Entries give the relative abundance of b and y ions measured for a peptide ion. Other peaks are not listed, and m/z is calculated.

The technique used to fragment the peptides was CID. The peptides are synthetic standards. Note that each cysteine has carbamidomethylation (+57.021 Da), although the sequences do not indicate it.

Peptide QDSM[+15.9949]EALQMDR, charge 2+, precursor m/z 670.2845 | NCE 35
- 244.093|9% (b2)
- 290.146|13% (y2)
- 331.125|2% (b3)
- 367.187|1% (y6^2)
- 421.186|55% (y3)
- 478.160|3% (b4)
- 505.226|5% (y8^2)
- 548.742|8% (y9^2)
- 549.245|100% (y4)
- 606.255|13% (y10^2)
- 607.203|8% (b5)
- 662.329|74% (y5)
- 678.240|3% (b6)
- 733.366|39% (y6)
- 791.324|12% (b7)
- 862.409|20% (y7)
- 919.383|8% (b8)
- 1009.444|6% (y8)
- 1050.423|4% (b9)
- 1096.476|18% (y9)
- 1165.450|6% (b10)
- 1211.503|4% (y10)

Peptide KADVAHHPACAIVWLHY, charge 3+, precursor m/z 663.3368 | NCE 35
- 200.139|1% (b2)
- 207.621|1% (b4^2)
- 243.140|3% (b5^2)
- 315.166|6% (b3)
- 319.140|17% (y2)
- 359.190|2% (y5^2)
- 380.198|11% (b7^2)
- 414.235|4% (b4)
- 432.224|8% (y3)
- 451.250|3% (y7^2)
- 464.243|13% (b9^2)
- 485.272|5% (b5)
- 531.266|5% (y8^2)
- 544.259|15% (b10^2)
- 566.784|9% (y9^2)
- 579.777|17% (b11^2)
- 615.310|50% (y10^2)
- 618.303|25% (y4)
- 622.331|27% (b6)
- 683.840|11% (y11^2)
- 685.854|27% (b13^2)
- 717.372|20% (y5)
- 752.369|7% (y12^2)
- 759.390|37% (b7)
- 778.893|44% (b14^2)
- 787.888|13% (y13^2)
- 830.456|10% (y6)
- 835.435|100% (b15^2)
- 837.422|18% (y14^2)
- 856.442|5% (b8)
- 894.936|15% (y15^2)
- 901.493|29% (y7)
- 927.480|6% (b9)
- 930.454|47% (y16^2)
- 1061.524|9% (y8)
- 1087.510|1% (b10)
- 1132.561|4% (y9)
- 1229.614|14% (y10)
- 1271.631|1% (b12)
- 1366.672|1% (y11)
- 1370.700|1% (b13)

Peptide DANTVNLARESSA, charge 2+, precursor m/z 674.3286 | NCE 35
- 187.071|1% (b2)
- 264.119|4% (y3)
- 301.114|4% (b3)
- 310.654|1% (y6^2)
- 367.196|1% (y7^2)
- 393.162|13% (y4)
- 402.162|12% (b4)
- 424.217|1% (y8^2)
- 478.251|17% (b9^2)
- 501.230|32% (b5)
- 524.275|2% (y10^2)
- 542.773|56% (b10^2)
- 549.263|49% (y5)
- 581.297|8% (y11^2)
- 586.289|69% (b11^2)
- 615.273|12% (b6)
- 616.815|20% (y12^2)
- 629.805|65% (b12^2)
- 728.357|23% (b7)
- 733.384|16% (y7)
- 799.394|23% (b8)
- 847.427|100% (y8)
- 946.495|18% (y9)
- 955.496|67% (b9)
- 1047.543|9% (y10)
- 1084.538|40% (b10)
- 1161.586|1% (y11)
- 1171.570|62% (b11)
- 1232.623|1% (y12)
- 1258.602|1% (b12)

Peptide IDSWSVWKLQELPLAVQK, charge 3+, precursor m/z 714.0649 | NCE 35
- 229.118|3% (b2)
- 275.171|2% (y2)
- 279.684|1% (y5^2)
- 316.150|4% (b3)
- 328.211|7% (y6^2)
- 374.240|3% (y3)
- 384.753|5% (y7^2)
- 445.277|2% (y4)
- 449.274|1% (y8^2)
- 501.756|3% (b8^2)
- 502.230|12% (b4)
- 513.303|4% (y9^2)
- 558.298|5% (b9^2)
- 558.361|5% (y5)
- 569.845|3% (y10^2)
- 589.262|3% (b5)
- 622.327|13% (b10^2)
- 633.893|9% (y11^2)
- 655.414|76% (y6)
- 686.848|22% (b11^2)
- 688.330|18% (b6)
- 726.932|38% (y12^2)
- 743.390|19% (b12^2)
- 768.498|13% (y7)
- 776.466|26% (y13^2)
- 791.917|4% (b13^2)
- 819.983|100% (y14^2)
- 848.459|3% (b14^2)
- 874.409|10% (b7)
- 883.977|25% (b15^2)
- 897.540|16% (y8)
- 913.022|13% (y15^2)
- 933.512|7% (b16^2)
- 956.538|31% (y16^2)
- 997.541|7% (b17^2)
- 1002.504|3% (b8)
- 1014.052|12% (y17^2)
- 1025.599|5% (y9)
- 1115.588|3% (b9)
- 1138.683|3% (y10)
- 1243.647|1% (b10)
- 1266.778|1% (y11)
- 1372.690|2% (b11)
- 1485.774|1% (b12)
- 1551.926|1% (y13)
- 1582.826|1% (b13)
- 1638.958|1% (y14)

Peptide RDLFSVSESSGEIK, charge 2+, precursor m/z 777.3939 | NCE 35
- 260.197|14% (y2)
- 272.135|8% (b2)
- 375.187|1% (y7^2)
- 385.219|5% (b3)
- 389.239|2% (y3)
- 403.214|1% (b7^2)
- 446.261|7% (y4)
- 467.735|1% (b8^2)
- 468.238|1% (y9^2)
- 511.251|1% (b9^2)
- 511.754|1% (y10^2)
- 532.288|14% (b4)
- 533.293|11% (y5)
- 554.767|1% (b10^2)
- 583.278|1% (b11^2)
- 585.288|3% (y11^2)
- 619.320|10% (b5)
- 620.325|29% (y6)
- 641.830|1% (y12^2)
- 647.799|4% (b12^2)
- 699.343|2% (y13^2)
- 704.341|3% (b13^2)
- 718.388|35% (b6)
- 749.368|13% (y7)
- 805.420|10% (b7)
- 836.400|21% (y8)
- 934.463|38% (b8)
- 935.468|21% (y9)
- 1021.495|12% (b9)
- 1022.500|13% (y10)
- 1108.527|12% (b10)
- 1165.548|14% (b11)
- 1169.568|4% (y11)
- 1282.652|8% (y12)
- 1294.591|100% (b12)
- 1397.679|3% (y13)
- 1407.675|34% (b13)

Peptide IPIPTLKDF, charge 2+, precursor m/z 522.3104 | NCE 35
- 166.086|1% (y1)
- 211.144|23% (b2)
- 261.650|1% (y4^2)
- 281.113|4% (y2)
- 312.174|1% (y5^2)
- 324.228|17% (b3)
- 360.700|10% (y6^2)
- 382.257|1% (b7^2)
- 409.208|3% (y3)
- 417.242|14% (y7^2)
- 421.281|1% (b4)
- 439.771|15% (b8^2)
- 465.768|33% (y8^2)
- 522.292|1% (y4)
- 522.329|1% (b5)
- 623.340|3% (y5)
- 635.413|2% (b6)
- 720.393|100% (y6)
- 763.508|8% (b7)
- 833.477|15% (y7)
- 878.535|2% (b8)
- 930.529|6% (y8)